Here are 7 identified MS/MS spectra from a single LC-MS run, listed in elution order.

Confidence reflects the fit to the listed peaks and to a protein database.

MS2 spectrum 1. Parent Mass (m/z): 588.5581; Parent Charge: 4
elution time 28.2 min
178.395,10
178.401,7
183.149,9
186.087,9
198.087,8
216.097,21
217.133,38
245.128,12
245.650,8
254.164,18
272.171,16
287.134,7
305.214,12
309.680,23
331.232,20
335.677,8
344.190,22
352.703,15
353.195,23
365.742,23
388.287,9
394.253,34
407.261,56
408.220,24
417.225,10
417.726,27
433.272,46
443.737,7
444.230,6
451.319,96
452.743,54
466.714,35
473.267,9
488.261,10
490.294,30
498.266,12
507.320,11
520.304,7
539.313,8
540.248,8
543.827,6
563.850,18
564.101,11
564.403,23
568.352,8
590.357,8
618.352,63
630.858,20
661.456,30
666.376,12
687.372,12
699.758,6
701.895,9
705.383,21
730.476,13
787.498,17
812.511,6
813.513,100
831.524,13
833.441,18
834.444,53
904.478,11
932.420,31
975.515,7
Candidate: (tmtpro)-QGQSQAASSSSVTS(ph)PIK(tmtpro), 98%
Fragment ions: {"y1": 451.319, "y2": 564.403, "y3": 661.456, "y3++": 331.232, "b1": 433.272, "b2": 490.294, "b3": 618.352, "b4": 705.383, "b5": 833.441, "b6": 904.478, "b7": 975.515, "y4-H3PO4": 730.476, "y4-H3PO4++": 365.742, "y5-H3PO4": 831.524, "b2-NH3": 473.267, "b4-H2O": 687.372, "a3": 590.357, "internal SQA": 287.134, "tag ion": 305.214}

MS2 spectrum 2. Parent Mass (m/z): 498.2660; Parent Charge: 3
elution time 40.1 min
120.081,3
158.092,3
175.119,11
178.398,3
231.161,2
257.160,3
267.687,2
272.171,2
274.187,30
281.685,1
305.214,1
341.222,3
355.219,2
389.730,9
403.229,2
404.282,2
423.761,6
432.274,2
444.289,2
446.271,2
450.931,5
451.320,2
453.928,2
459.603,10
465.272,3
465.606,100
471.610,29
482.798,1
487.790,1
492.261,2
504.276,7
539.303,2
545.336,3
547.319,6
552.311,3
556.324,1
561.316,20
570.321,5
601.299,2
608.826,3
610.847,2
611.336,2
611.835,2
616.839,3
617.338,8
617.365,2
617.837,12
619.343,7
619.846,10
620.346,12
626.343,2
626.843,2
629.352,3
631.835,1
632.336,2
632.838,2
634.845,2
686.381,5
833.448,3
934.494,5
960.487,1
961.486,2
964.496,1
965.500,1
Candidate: (tmtpro)-RTFS(ph)LTEVR, 99%
Fragment ions: {"y1": 175.119, "y2": 274.187, "y3": 403.229, "y4": 504.276, "y5": 617.365, "b1++": 231.161, "b2++": 281.685, "b3++": 355.219, "y1-NH3": 158.092, "y2-NH3": 257.160, "y6-H3PO4": 686.381, "y7-H3PO4": 833.448, "y8-H3PO4": 934.494, "b2-NH3": 545.336, "b4-H3PO4++": 389.730, "b5-H3PO4++": 446.271, "b7-H3PO4++": 561.316, "b7-H2O++": 601.299, "b8-H3PO4++": 610.847, "precursor-H3PO4+++": 465.606, "precursor-H2O+++": 492.261, "immonium F": 120.081, "tag ion": 305.214}

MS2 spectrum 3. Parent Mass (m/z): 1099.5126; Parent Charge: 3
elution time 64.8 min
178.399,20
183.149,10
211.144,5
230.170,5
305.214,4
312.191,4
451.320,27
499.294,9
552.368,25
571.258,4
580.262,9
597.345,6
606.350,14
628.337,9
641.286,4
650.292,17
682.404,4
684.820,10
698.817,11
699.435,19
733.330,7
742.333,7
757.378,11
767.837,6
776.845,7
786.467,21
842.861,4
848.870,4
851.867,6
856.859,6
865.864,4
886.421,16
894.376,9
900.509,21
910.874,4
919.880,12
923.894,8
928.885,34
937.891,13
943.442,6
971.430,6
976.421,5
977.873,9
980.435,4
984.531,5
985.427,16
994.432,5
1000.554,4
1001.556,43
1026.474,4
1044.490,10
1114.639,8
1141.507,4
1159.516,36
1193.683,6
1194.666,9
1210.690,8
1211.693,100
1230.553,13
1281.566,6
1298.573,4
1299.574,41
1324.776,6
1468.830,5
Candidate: (tmtpro)-GHEEEGTDAS(ph)PSSC(cam)GSLPITNSFTK(tmtpro), 99%
Fragment ions: {"y1": 451.320, "y2": 552.368, "y3": 699.435, "y4": 786.467, "y5": 900.509, "y6": 1001.556, "y7": 1114.639, "y8": 1211.693, "y8++": 606.350, "y9": 1324.776, "y11": 1468.830, "b2": 499.294, "b3": 628.337, "b4": 757.378, "b5": 886.421, "b6": 943.442, "b7": 1044.490, "b8": 1159.516, "b8++": 580.262, "b9": 1230.553, "y3-NH3": 682.404, "y6-NH3": 984.531, "y8-H2O": 1193.683, "y8-NH3": 1194.666, "y8-H2O++": 597.345, "b7-H2O": 1026.474, "b8-H2O": 1141.507, "b8-H2O++": 571.258, "b10-H3PO4++": 650.292, "b11-H3PO4++": 698.817, "b12-H3PO4++": 742.333, "b14-H3PO4++": 865.864, "b15-H3PO4++": 894.376, "b16-H3PO4++": 937.891, "b16-H2O++": 977.873, "b17-H3PO4++": 994.432, "internal LP-CO": 183.149, "internal LP": 211.144, "internal PIT": 312.191, "tag ion": 305.214}

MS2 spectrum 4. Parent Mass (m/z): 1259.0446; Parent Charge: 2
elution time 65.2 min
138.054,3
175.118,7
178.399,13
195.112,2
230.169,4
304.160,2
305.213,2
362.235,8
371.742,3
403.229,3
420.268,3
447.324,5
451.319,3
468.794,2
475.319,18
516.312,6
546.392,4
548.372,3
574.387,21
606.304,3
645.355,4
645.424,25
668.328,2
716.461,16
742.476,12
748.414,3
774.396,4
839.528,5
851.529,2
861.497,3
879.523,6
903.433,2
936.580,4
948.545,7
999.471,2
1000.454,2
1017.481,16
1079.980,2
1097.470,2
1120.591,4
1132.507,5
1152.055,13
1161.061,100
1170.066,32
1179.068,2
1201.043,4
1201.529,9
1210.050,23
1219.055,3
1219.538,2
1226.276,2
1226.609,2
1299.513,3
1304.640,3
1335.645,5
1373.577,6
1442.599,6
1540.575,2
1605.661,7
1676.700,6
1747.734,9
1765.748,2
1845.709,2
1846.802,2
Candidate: (tmtpro)-GLVAAYS(ph)GDS(ph)DNEEELVER, 99%
Fragment ions: {"y1": 175.118, "y2": 304.160, "y3": 403.229, "y4": 516.312, "y5": 645.355, "y6": 774.396, "y7": 903.433, "y8": 1017.481, "y9": 1132.507, "y10": 1299.513, "b1": 362.235, "b2": 475.319, "b3": 574.387, "b4": 645.424, "b5": 716.461, "b6": 879.523, "y8-H2O": 999.471, "y8-NH3": 1000.454, "y10-H3PO4": 1201.529, "y12-H3PO4": 1373.577, "y13-H3PO4": 1540.575, "y16-H3PO4": 1845.709, "b7-H3PO4": 948.545, "b9-H3PO4": 1120.591, "a2": 447.324, "a3": 546.392, "a6": 851.529, "precursor-H3PO4++": 1210.050, "tag ion": 305.213}

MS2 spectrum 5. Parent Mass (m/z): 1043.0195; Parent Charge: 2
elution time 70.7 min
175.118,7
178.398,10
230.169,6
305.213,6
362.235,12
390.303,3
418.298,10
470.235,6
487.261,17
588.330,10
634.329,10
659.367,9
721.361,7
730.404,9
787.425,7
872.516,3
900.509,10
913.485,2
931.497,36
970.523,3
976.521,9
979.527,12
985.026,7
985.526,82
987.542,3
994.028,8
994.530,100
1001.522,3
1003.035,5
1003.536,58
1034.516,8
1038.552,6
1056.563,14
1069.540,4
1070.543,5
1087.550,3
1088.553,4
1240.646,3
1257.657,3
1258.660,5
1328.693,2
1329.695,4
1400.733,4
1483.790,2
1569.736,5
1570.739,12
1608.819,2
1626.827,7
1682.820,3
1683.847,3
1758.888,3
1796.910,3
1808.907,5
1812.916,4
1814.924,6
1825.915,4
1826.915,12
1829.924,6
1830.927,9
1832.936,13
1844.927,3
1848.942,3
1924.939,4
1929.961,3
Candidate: (tmtpro)-GPEAAGLSS(ph)PLSFPSQR, 99%
Fragment ions: {"y1": 175.118, "y4": 487.261, "y5": 634.329, "y6": 721.361, "y8": 931.497, "b1": 362.235, "b3": 588.330, "b4": 659.367, "b5": 730.404, "b6": 787.425, "b7": 900.509, "b8": 987.542, "y4-NH3": 470.235, "y8-H2O": 913.485, "y10-H3PO4": 1087.550, "y12-H3PO4": 1257.657, "y13-H3PO4": 1328.693, "b9-H3PO4": 1056.563, "a7": 872.516, "precursor-H3PO4++": 994.028, "tag ion": 305.213, "y10-H3PO4 M+1": 1088.553}

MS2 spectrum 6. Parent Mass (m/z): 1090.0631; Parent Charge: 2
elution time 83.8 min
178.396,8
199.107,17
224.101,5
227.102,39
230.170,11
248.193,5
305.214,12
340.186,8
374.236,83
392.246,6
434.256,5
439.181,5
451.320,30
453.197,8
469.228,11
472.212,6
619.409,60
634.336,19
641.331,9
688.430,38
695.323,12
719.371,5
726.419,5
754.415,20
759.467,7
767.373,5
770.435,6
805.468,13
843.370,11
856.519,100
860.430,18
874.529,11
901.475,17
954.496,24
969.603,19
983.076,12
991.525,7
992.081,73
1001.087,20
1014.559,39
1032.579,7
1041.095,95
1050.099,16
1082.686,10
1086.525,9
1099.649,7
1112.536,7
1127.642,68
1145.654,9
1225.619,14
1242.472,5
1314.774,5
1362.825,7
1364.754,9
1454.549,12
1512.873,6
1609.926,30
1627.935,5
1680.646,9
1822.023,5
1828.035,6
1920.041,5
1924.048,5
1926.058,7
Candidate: (tmtpro)-S(ph)PPTTMLLPAS(ph)PAK(tmtpro), 99%
Fragment ions: {"y1": 451.320, "y3": 619.409, "y6": 954.496, "b1": 472.212, "b4": 767.373, "b7": 1112.536, "b8": 1225.619, "y4-H3PO4": 688.430, "y5-H3PO4": 759.467, "y6-H3PO4": 856.519, "y7-H3PO4": 969.603, "y8-H3PO4": 1082.686, "y10-H3PO4": 1314.774, "y12-H3PO4": 1512.873, "y13-H3PO4": 1609.926, "y13-H3PO4++": 805.468, "b5-H3PO4": 770.435, "b6-H3PO4": 901.475, "b7-H3PO4": 1014.559, "b8-H3PO4": 1127.642, "internal PT": 199.107, "internal PPTTML": 641.331, "tag ion": 305.214}

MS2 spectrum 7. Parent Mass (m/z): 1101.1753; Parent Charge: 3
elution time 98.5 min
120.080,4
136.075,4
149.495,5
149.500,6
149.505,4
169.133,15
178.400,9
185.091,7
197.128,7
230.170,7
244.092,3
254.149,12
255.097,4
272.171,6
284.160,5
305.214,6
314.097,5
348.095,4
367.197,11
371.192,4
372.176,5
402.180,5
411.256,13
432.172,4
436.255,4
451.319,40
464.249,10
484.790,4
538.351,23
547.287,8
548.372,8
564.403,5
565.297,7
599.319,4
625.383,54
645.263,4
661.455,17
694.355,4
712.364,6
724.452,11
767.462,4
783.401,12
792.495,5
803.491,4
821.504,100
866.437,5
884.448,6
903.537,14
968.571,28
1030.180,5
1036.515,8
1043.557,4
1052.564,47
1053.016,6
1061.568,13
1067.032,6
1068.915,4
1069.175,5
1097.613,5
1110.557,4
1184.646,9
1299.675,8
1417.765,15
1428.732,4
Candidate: (ac)-AALS(ph)PTFATSTQDSTC(cam)LQDSEFPVSSK(tmtpro), 98%
Fragment ions: {"y1": 451.319, "y2": 538.351, "y3": 625.383, "y4": 724.452, "y5": 821.504, "y5++": 411.256, "y6": 968.571, "y6++": 484.790, "y7": 1097.613, "y8": 1184.646, "y9": 1299.675, "b2": 185.091, "y5-H2O": 803.491, "b4-H3PO4": 367.197, "b5-H3PO4": 464.249, "b6-H3PO4": 565.297, "b6-H2O": 645.263, "b7-H3PO4": 712.364, "b8-H3PO4": 783.401, "b9-H3PO4": 884.448, "internal PV-CO": 169.133, "internal PV": 197.128, "internal QD": 244.092, "internal PVS": 284.160, "internal PVSS": 371.192, "internal C(cam)LQ": 402.180, "internal STQD": 432.172, "immonium F": 120.080, "tag ion": 305.214}

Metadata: Sample: Homo sapiens. The study examines the dependency of acute leukemia cells on noncanonical PI3Kγ signaling, including PAK1 as a substrate, and the effects of the PI3Kγ inhibitor eganelisib. These runs are two injections of one TMTpro-18plex multiplexed phosphopeptide-enriched sample, so the conditions are mixed within each run. Experimental condition: extract: phosphopeptide enrichment (Fe-NTA). Peptides were generated by digestion with trypsin. Instrument: Orbitrap Fusion Lumos, HCD.